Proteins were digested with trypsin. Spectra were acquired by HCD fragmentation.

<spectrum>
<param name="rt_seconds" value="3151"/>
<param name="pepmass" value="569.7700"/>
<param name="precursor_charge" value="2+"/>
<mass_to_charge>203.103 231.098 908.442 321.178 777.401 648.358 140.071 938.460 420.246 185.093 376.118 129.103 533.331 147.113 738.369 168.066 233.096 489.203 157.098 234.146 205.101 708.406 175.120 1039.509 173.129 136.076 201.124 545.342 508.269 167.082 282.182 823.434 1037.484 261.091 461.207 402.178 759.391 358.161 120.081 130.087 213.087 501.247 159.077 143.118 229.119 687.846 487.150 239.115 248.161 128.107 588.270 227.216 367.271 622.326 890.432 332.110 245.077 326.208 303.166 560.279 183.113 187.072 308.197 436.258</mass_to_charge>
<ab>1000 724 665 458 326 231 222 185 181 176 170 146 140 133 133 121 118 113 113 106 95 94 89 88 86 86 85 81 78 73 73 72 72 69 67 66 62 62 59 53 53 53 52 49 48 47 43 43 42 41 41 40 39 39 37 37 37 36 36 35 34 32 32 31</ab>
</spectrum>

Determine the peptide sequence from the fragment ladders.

The precursor ion (m/z 569.7700, charge 2+) has a neutral mass of 1137.525 Da.

Stepping through the y ions from the C-terminus, beginning from water plus a proton (19.018):
y1 147.113: +128.095 = K
y2 234.146: +87.033 = S
y3 321.178: +87.032 = S
y4 420.246: +99.068 = V
y5 533.331: +113.085 = L/I
y6 648.358: +115.027 = D
y7 777.401: +129.043 = E
y8 908.442: +131.041 = M
y9 1037.484: +129.042 = E
Beyond the last y ion, up to the whole peptide (MH+): 101.05 = T

The peptide in the match is TEMEDLVSSK, at 1137.522 Da by calculation. These steps cannot tell L from I.

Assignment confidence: near certain
Fragment ions: y1-H2O at 129.103, y1-NH3 at 130.087, y1 at 147.113, int(DL-CO) at 201.124, a2 at 203.103, b2-H2O at 213.087, int(DL) at 229.119, b2 at 231.098, int(EM-CO) at 233.096, y2 at 234.146, int(ED) at 245.077, int(EM) at 261.091, y3-H2O at 303.166, y3 at 321.178, int(EDL) at 358.161, int(MED) at 376.118, y4 at 420.246, int(MEDL) at 489.203, y5 at 533.331, y6 at 648.358, y7-H2O at 759.391, y7 at 777.401, y8-H2O at 890.432, y8 at 908.442, y9 at 1037.484